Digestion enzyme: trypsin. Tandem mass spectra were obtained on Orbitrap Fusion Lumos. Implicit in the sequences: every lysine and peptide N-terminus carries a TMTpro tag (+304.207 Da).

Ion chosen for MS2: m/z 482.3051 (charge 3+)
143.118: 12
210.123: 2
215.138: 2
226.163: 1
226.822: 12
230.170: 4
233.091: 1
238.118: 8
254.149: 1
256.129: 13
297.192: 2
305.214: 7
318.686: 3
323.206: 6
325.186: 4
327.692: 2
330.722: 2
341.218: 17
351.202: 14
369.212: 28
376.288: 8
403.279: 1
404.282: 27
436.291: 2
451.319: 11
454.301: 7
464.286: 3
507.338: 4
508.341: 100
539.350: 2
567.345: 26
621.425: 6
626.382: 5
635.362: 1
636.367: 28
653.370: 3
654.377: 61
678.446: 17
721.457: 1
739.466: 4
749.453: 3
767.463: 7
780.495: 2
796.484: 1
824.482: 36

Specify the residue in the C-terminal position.
Lysine, symbol K.

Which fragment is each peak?
451.319 y1 +K, 226.163 y1^2+, 508.341 y2 +G, 621.425 y3 +I, 678.446 y4 +G, 404.282 b1 +V, 567.345 b2 +Y, 654.377 b3 +S, 767.463 b4 +I, 824.482 b5 +G, 636.367 b3-H2O, 749.453 b4-H2O, 376.288 a1, 539.350 a2, 626.382 a3, 739.466 a4, 796.484 a5, 341.218 internal IGIG, 305.214 tag ion

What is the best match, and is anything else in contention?
VYSIGIGK [0.99]

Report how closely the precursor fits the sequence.
m/z (calc) = 482.3055; error = -0.8 ppm.

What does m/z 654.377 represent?
The signal at m/z 654.377 corresponds to b3, namely the first 3 residues (VYS), charge 1+.